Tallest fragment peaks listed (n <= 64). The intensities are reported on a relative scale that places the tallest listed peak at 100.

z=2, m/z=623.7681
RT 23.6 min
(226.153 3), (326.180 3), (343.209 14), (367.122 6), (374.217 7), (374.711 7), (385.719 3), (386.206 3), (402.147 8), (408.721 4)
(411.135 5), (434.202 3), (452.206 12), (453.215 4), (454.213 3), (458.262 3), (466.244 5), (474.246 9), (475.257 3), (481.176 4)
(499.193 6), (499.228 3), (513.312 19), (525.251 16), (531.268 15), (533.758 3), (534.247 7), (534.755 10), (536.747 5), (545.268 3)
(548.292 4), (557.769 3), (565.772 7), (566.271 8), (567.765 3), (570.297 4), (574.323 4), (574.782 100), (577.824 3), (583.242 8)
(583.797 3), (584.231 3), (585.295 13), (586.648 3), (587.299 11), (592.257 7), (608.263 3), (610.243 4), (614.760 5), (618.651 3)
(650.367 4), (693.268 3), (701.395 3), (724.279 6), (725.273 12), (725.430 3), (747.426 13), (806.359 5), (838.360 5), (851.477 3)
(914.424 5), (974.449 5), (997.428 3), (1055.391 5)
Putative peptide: SNMS[Phospho]PHGLPAR [firm, 99%]
PTMs: phosphorylation on S4
Chemical formula: C48H80N17O18PS
Theoretical neutral mass: 1245.5326 Da
Matched intensity: 49%
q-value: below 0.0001
Source protein: Metastasis-associated protein MTA1 (MTA1, Q13330)
Protein positions: 446-456
Taxon: Homo sapiens
Neutral mass: 1245.522 Da
Residues the ladder does not order: S1-M3, G7-L8, P9-R11
Explained peaks:
326.180 → y3-NH3
343.209 → y3
374.217 → y7²⁺
402.147 → b4-H3PO4
452.206 → b9-H3PO4²⁺
474.246 → y9-H3PO4²⁺
499.193 → b5-H3PO4
513.312 → y5
531.268 → y10-H3PO4²⁺
574.782 → precursor-H3PO4²⁺
650.367 → y6
747.426 → y7
806.359 → b8-H3PO4
914.424 → y8
974.449 → b10-H3PO4
1055.391 → b10-NH3

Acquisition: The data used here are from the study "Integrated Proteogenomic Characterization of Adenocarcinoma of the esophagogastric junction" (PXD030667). Taxonomy: Homo sapiens. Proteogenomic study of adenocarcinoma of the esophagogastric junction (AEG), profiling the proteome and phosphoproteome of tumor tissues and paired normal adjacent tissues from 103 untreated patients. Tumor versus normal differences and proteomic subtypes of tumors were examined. enzyme=trypsin. The instrument was autoflex.